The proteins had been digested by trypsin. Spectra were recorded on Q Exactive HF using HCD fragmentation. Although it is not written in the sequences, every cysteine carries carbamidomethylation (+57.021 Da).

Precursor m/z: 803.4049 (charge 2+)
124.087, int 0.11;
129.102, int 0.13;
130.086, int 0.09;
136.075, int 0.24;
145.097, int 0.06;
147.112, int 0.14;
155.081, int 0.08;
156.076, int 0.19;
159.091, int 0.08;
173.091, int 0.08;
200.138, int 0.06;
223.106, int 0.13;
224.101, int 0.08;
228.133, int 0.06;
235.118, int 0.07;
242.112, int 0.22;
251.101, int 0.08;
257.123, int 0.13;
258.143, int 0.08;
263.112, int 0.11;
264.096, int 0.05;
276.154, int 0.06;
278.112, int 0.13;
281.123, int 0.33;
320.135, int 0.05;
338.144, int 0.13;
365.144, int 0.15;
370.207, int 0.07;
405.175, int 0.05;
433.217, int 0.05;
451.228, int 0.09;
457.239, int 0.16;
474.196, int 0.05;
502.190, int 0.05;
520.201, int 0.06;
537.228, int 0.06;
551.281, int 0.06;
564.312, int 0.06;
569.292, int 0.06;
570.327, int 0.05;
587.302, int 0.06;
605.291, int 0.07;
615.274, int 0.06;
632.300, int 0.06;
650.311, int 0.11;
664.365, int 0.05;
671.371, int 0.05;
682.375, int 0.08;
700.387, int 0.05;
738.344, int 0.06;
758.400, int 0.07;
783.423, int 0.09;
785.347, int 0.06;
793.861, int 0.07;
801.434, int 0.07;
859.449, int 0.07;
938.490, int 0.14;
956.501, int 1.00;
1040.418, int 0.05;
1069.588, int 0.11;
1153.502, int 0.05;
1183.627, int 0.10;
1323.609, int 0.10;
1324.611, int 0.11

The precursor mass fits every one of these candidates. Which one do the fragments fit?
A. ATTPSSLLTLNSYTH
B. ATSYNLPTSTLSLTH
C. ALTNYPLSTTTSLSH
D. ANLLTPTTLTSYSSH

B fits best.

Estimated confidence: very high, 99%
Matched peaks: 136.08 -> imm. Y, 145.10 -> a2, 155.08 -> b2-H2O, 156.08 -> y1, 173.09 -> b2, 200.14 -> internal-NL-CO, 223.11 -> internal-SY-CO, 228.13 -> internal-NL, 242.11 -> b3-H2O, 251.10 -> internal-SY, 257.12 -> y2, 278.11 -> internal-YN, 365.14 -> internal-SYN, 370.21 -> y3, 405.18 -> b4-H2O, 457.24 -> y4, 520.20 -> b5-NH3, 537.23 -> b5, 570.33 -> y5, 587.30 -> internal-PTSTLS, 632.30 -> b6-H2O, 650.31 -> b6, 671.37 -> y6, 758.40 -> y7, 859.45 -> y8, 938.49 -> y9-H2O, 956.50 -> y9, 1069.59 -> y10, 1183.63 -> y11